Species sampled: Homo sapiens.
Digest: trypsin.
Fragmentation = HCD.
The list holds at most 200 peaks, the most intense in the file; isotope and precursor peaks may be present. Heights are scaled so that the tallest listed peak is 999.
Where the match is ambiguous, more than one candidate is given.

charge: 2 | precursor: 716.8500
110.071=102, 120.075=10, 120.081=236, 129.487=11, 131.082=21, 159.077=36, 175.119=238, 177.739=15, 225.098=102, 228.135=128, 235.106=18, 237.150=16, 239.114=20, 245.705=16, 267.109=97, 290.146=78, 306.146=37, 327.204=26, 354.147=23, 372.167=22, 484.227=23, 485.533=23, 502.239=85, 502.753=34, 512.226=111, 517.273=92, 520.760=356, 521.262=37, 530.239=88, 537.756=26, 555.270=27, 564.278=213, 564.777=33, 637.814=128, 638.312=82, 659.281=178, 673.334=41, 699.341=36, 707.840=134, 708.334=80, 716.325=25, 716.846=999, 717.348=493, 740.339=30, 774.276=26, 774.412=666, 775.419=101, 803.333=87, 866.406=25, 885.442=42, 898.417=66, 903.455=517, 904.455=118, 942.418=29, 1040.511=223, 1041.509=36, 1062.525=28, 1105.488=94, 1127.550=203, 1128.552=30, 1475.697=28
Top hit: SAFSHQ[Deamidated]GSIQVDR
Estimated probability: 90%
PTMs: deamidation on Q6
Chemical formula: C60H93N19O22
Precursor mass error: +7.8 ppm
Share of listed intensity explained: 91%
Backbone bonds with an ion: 10 of 12
Source protein: Cytochrome P450 4A22 (CYP4A22, Q5TCH4)
Position in protein: 200-212
Observed mass: 1431.685 Da
Residues whose order the peaks leave open: G7-S8, Q10-V11
Assigned peaks:
* 110.071 = imm. H
* 120.081 = imm. F
* 131.082 = a2
* 159.077 = b2
* 175.119 = y1
* 225.098 = internal SH
* 228.135 = internal QV
* 235.106 = internal FS
* 239.114 = internal HQ[Deamidated]-CO
* 267.109 = internal HQ[Deamidated]
* 290.146 = y2
* 306.146 = b3
* 372.167 = internal FSH
* 502.239 = a5
* 512.226 = b5-H2O
* 517.273 = y4
* 520.760 = y9^2+
* 521.262 = y9^2+ isotope
* 530.239 = b5
* 555.270 = y10-H2O^2+
* 564.278 = y10^2+
* 564.777 = y10^2+ isotope
* 637.814 = y11^2+
* 638.312 = y11^2+ isotope
* 659.281 = b6
* 673.334 = y12^2+
* 707.840 = precursor-H2O^2+
* 716.846 = precursor^2+
* 717.348 = precursor^2+ isotope
* 774.412 = y7
* 775.419 = y7 isotope
* 803.333 = b8
* 885.442 = y8-H2O
* 898.417 = b9-H2O
* 903.455 = y8
* 904.455 = y8 isotope
* 1040.511 = y9
* 1041.509 = y9 isotope
* 1127.550 = y10
* 1128.552 = y10 isotope